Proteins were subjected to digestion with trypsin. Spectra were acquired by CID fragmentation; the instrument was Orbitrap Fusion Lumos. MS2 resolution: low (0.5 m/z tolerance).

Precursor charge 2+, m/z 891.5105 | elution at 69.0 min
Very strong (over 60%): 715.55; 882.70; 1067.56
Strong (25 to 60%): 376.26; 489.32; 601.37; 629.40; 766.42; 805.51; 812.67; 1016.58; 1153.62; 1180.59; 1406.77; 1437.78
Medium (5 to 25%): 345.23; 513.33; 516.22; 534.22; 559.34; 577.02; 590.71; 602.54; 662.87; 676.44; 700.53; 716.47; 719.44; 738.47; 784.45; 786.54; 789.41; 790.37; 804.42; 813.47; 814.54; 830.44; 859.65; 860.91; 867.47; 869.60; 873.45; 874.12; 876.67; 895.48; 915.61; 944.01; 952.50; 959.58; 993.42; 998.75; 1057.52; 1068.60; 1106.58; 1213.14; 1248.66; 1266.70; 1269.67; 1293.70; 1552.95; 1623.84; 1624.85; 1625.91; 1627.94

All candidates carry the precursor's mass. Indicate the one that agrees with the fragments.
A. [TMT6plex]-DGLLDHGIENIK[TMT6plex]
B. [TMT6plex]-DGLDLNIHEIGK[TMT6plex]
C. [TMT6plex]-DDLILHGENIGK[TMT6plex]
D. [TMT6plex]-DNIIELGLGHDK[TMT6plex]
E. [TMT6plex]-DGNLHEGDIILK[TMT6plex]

Final answer: E, [TMT6plex]-DGNLHEGDIILK[TMT6plex]. Matched b and y fragment ions: 8 for A, 7 for B, 7 for C, 7 for D and 23 for E.

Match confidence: high, 99%
Ions assigned:
ion	m/z
b(8)	1067.56
y(4)	715.55
prec-H2O^2+	882.70
y(8)	1153.62
b(11)	1406.77
b(4)	629.40
y(7)	1016.58
b(9)	1180.59
y(2)	489.32
y(1)	376.26
a(4)	601.37
b(5)	766.42
y(11)	1437.78
b(3)	516.22
b(10)	1293.70
y(9)	1266.70
y(5)	830.44
y(6)-H2O	869.60
y(4) iso1	716.47
b(1)	345.23
b(8) iso1	1068.60
a(5)	738.47
b(6)	895.48
y(9)-H2O	1248.66
a(6)	867.47
y(11)^2+	719.44
b(7)	952.50
b(8)^2+	534.22